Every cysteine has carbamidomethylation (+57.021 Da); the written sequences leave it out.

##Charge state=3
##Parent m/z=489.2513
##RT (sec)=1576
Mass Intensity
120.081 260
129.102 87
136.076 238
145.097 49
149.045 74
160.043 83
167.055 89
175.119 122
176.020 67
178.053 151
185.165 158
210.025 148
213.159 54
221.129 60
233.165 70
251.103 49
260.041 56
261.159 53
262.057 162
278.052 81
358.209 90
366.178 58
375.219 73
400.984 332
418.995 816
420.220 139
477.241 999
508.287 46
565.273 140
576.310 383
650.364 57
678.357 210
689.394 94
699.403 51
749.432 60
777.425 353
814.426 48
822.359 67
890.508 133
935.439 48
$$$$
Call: unknown
Observed mass: 1464.732 Da

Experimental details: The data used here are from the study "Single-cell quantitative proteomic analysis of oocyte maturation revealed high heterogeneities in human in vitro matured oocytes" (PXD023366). The sample under study is from Homo sapiens. Conditions of this sample: material: oocyte (single cell); time: metaphase II; treatment: in vitro maturation. Proteins were cut into peptides with trypsin. Mass spectrometer Q Exactive HF, fragmentation HCD.